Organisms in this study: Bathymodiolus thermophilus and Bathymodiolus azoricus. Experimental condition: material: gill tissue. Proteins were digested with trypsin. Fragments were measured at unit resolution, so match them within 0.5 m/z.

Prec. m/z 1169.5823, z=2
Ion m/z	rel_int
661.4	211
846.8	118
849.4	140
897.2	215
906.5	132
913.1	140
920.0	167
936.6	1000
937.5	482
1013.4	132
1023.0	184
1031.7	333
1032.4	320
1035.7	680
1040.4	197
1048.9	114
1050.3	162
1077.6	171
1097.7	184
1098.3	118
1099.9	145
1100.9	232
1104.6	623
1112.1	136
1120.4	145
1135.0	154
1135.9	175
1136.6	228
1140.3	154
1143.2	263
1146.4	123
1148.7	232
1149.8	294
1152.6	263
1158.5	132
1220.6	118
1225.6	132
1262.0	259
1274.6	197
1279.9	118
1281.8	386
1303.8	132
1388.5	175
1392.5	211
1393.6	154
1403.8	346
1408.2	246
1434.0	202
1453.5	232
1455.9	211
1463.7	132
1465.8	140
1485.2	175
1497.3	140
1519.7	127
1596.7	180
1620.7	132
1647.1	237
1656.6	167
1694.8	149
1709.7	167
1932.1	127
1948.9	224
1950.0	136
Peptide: IYIN(+0.98)GGDGDGNLIVSSTNTSIAR (55%) or IYINGGDGDGN(+0.98)LIVSSTNTSIAR (35%)
The doubt is over which residue is modified.
Fragment assignments under the best match: {"661.4": "y6", "849.4": "y8", "906.5": "b9", "936.6": "y9", "937.5": "y9 isotope", "1031.7": "y21 2+", "1035.7": "y10", "1077.6": "b11", "1148.7": "y11", "1303.8": "b13", "1948.9": "y20", "1950.0": "y20 isotope"}